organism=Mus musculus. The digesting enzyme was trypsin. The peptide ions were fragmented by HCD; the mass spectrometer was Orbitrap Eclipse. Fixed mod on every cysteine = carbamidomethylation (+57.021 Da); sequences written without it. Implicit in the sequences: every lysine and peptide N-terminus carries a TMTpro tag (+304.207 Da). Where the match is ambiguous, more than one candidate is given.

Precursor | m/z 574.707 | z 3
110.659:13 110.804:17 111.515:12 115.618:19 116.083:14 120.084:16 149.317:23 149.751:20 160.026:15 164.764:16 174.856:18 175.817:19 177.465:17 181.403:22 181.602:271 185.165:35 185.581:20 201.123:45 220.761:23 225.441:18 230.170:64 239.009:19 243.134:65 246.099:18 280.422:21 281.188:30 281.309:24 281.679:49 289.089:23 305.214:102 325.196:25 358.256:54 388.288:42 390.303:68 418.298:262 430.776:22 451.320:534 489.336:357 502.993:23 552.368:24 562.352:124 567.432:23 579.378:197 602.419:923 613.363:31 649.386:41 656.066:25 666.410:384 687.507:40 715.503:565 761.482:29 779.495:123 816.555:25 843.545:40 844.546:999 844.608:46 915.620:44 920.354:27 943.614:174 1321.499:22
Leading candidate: IALLEVLSQK
Estimated confidence: 0.99
Monoisotopic mass: 1721.0948 Da; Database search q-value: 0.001; Specificity: one end was not made by the enzyme; Order not shown by the fragments: none
Fragment annotation: 201.123 = LS internal | 243.134 = LE internal | 281.679 = y2-NH3++ | 305.214 = cleaved tag | 325.196 = y3-NH3++ | 390.303 = a1 | 418.298 = b1 | 430.776 = y5-H2O++ | 451.320 = y1 | 489.336 = b2 | 562.352 = y2-NH3 | 579.378 = y2 | 602.419 = b3 | 649.386 = y3-NH3 | 666.410 = y3 | 687.507 = a4 | 715.503 = b4 | 761.482 = y4-H2O | 779.495 = y4 | 816.555 = a5 | 844.546 = b5 | 915.620 = a6 | 943.614 = b6